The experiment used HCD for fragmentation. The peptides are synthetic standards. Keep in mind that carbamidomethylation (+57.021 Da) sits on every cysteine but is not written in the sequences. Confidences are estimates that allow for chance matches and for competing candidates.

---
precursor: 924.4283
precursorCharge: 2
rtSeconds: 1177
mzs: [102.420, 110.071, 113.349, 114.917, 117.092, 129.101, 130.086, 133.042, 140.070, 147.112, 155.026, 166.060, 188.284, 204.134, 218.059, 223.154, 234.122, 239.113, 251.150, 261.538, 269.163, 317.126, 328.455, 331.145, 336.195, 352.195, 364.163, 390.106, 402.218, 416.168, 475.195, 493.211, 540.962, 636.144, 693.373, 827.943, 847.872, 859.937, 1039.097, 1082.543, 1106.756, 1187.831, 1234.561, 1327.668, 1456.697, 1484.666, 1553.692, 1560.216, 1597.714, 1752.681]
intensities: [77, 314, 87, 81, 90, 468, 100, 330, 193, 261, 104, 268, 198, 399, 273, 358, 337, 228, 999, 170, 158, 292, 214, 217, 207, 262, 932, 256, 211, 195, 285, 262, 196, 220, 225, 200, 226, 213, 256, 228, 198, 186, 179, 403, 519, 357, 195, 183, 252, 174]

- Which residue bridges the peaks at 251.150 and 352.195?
  The separation is 101.045, consistent with threonine (T) at residue mass 101.048.

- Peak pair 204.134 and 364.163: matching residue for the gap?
  It works out to 160.029, which fits cysteine (C) with carbamidomethylation (residue mass 160.031).

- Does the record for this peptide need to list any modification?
  No reportable modification.

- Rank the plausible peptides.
  LHTGQRPYECIECGK (99%)

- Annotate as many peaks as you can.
  110.071	immonium H
129.101	y1-H2O
130.086	y1-NH3
133.042	immonium C(cam)
147.112	y1
204.134	y2
223.154	a2
251.150	b2
352.195	b3
364.163	y3
475.195	y4-H2O
493.211	y4
693.373	b6
1082.543	b9
1456.697	a12
1484.666	b12
1597.714	y13

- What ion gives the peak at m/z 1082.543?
  m/z 1082.543 is identified as b9, representing the first 9 residues (LHTGQRPYE), charge 1+.

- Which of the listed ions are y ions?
  y1, y2, y3, y4 and y13.

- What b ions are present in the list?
  b2, b3, b6, b9 and b12.